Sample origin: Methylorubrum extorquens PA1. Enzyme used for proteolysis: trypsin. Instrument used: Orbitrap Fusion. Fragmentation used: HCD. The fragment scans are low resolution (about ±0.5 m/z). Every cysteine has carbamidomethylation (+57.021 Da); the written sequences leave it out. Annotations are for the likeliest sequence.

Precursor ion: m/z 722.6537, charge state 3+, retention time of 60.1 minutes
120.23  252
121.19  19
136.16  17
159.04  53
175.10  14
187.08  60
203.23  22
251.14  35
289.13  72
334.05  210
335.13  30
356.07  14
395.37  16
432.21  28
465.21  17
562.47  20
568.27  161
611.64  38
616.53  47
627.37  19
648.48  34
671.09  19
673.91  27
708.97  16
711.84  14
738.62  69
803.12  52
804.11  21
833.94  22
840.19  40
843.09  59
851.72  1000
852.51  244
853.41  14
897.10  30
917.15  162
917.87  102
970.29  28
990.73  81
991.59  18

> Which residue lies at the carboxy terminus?
The residue is arginine (R).

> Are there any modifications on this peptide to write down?
No modification to report.

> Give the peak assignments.
432.21 = y4, 648.48 = y6, 616.53 = y10²⁺, 673.91 = y11²⁺, 738.62 = y12²⁺, 851.72 = y14²⁺, 568.27 = y14³⁺, 917.15 = y15²⁺, 990.73 = y16²⁺, 187.08 = b2, 334.05 = b3, 465.21 = b4, 159.04 = a2, 120.23 = imm F

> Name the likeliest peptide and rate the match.
DAFMPEEDRYTYSEGLSR [secure]